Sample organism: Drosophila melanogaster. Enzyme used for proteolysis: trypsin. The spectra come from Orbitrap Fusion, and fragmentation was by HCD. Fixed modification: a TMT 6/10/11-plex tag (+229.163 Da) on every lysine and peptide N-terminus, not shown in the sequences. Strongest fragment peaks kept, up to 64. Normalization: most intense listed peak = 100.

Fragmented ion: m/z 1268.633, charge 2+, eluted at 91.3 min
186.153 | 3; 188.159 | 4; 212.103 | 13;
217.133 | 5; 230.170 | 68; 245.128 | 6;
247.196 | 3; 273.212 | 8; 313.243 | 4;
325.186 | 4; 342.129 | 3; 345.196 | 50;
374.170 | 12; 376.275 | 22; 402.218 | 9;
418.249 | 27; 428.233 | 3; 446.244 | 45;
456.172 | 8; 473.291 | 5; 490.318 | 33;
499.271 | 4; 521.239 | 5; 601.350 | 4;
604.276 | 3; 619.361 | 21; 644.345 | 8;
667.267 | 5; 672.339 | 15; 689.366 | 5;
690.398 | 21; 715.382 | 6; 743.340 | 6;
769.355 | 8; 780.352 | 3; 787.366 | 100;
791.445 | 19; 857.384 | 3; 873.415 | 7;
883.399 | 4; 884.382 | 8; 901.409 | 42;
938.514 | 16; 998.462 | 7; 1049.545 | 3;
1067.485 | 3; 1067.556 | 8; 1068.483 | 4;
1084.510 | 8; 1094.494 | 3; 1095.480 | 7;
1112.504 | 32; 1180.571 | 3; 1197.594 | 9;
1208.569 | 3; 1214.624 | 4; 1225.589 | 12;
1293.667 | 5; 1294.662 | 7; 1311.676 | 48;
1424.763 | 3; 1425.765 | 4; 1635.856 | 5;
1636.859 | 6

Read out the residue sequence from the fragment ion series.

Charge 2+ and m/z 1268.633 put the neutral mass of the precursor at 2535.251 Da.

y-ion series, C-terminus onward, starting at 19.018 (water plus a proton):
y1 376.275: +357.257 = K(+229.16)
y2 490.318: +114.043 = N
y3 619.361: +129.043 = E
y4 690.398: +71.037 = A
y5 791.445: +101.047 = T
y6 938.514: +147.069 = F
y7 1067.556: +129.042 = E
y8 1214.624: +147.068 = F
y9 1311.676: +97.052 = P
y10 1424.763: +113.087 = L/I
y12 1635.856: +211.093 = a gap, perhaps N + P
From the final y ion to the full peptide (MH+): 900.40 = a gap, left open

In the b series, reading runs from the N-terminus and begins at a proton (1.007):
b1 345.196: +344.189 = D with the terminal +229.16
b2 446.244: +101.048 = T
b4 672.339: +226.095 = a gap, perhaps E + P
b5 787.366: +115.027 = D
b6 901.409: +114.043 = N
b7 998.462: +97.053 = P
b8 1112.504: +114.042 = N
b9 1225.589: +113.085 = L/I

What the steps support is DT(226.095 Da)DNPNLPFEFTAENK; they leave the rest open. Mass does not tell L from I, so L stands for either.

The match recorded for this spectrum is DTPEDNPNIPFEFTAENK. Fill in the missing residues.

PE accounts for the 226.095 gap (calc. 226.095).
Whole peptide: calculated 2535.253 Da, measured 2535.251.

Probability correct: 0.99
Identified fragments:
212.103: int(NP)
217.133: int(PF-CO)
230.170: cleaved tag
245.128: int(PF)
325.186: int(PNI)
342.129: int(PED)
345.196: b1
374.170: int(PFE)
376.275: y1
418.249: a2
428.233: b2-H2O
446.244: b2
456.172: int(PEDN)
473.291: y2-NH3
490.318: y2
521.239: int(PFEF)
601.350: y3-H2O
619.361: y3
644.345: a4
667.267: int(PEDNPN)
672.339: b4
690.398: y4
769.355: b5-H2O
787.366: b5
791.445: y5
873.415: a6
883.399: b6-H2O
884.382: b6-NH3
901.409: b6
938.514: y6
998.462: b7
1049.545: y7-H2O
1067.556: y7
1084.510: a8
1094.494: b8-H2O
1095.480: b8-NH3
1112.504: b8
1197.594: y8-NH3
1208.569: b9-NH3
1214.624: y8
1225.589: b9
1293.667: y9-H2O
1294.662: y9-NH3
1311.676: y9
1424.763: y10
1425.765: y10 isotope
1635.856: y12
1636.859: y12 isotope